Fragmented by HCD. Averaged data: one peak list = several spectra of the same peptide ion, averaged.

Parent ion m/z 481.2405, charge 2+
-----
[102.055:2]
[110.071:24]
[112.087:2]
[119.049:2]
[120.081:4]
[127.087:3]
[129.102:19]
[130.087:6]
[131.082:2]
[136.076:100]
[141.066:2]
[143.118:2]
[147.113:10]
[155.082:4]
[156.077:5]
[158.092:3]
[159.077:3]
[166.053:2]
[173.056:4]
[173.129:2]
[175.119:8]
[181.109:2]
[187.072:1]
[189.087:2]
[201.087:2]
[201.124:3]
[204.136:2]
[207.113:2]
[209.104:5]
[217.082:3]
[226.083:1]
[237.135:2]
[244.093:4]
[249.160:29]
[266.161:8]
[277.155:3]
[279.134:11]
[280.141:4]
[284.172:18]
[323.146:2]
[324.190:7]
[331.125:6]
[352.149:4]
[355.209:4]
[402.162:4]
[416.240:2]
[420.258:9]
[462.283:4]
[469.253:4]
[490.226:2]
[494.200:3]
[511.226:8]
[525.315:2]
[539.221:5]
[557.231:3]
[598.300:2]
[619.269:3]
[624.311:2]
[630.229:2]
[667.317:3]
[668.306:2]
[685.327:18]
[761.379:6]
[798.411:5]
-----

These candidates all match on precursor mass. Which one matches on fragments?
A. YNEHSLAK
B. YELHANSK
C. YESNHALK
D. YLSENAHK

The answer is D.

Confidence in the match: 0.99
Fragment ions: y1 147.11, y2 284.17, y3 355.21, y4 469.25, y5 598.30, y6 685.33, y7 798.41, b2 277.16, y1-18 129.10, y1-17 130.09, y2-18 266.16, y6-18 667.32, y6-17 668.31, a2 249.16, int(LS-28) 173.13, int(AH-28) 181.11, int(SE-28) 189.09, int(LS) 201.12, int(AH) 209.10, int(SE) 217.08, int(EN-18) 226.08, int(EN) 244.09, int(NAH) 323.15, int(SEN) 331.13, int(SENA) 402.16, imm(E) 102.06, imm(H) 110.07, imm(Y) 136.08